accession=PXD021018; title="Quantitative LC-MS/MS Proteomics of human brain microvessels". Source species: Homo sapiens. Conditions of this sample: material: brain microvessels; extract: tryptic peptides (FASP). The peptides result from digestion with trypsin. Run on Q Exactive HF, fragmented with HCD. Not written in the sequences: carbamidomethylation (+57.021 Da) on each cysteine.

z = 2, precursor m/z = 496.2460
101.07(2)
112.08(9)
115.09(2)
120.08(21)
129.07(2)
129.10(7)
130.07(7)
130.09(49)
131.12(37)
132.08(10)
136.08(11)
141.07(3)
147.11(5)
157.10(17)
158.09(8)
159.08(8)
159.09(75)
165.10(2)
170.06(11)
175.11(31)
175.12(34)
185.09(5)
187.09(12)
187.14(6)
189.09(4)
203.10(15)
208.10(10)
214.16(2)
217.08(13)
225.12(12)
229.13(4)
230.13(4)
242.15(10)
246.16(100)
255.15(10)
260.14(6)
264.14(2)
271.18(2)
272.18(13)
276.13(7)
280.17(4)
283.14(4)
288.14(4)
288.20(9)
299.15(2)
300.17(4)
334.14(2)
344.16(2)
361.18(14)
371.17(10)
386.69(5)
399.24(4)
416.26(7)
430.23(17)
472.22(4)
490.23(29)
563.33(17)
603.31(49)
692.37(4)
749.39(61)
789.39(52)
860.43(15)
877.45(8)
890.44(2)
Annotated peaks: 175.12 [y1+]; 246.16 [y2+]; 361.18 [y3+]; 490.23 [y4+]; 603.31 [y5+]; 789.39 [y6+]; 890.44 [y7+]; 203.10 [b2+]; 158.09 [y1-NH3+]; 229.13 [y2-NH3+]; 344.16 [y3-NH3+]; 472.22 [y4-H2O+]; 386.69 [y6-NH3++]; 185.09 [b2-H2O+]; 371.17 [b3-H2O+]; 175.11 [a2+]; 260.14 [int(TW-CO)]; 272.18 [int(WL-CO)]; 288.14 [int(TW)]; 300.17 [int(WL)]; 159.09 [immonium W]
Top candidate: TTWLEDAR
Probability correct: 99%
Modified residues: none
Mass error: +0.4 ppm
Intensity explained: 51%
Cleavages seen: 7 of 7
Taxon: Homo sapiens
Cleavage: one end was not made by the enzyme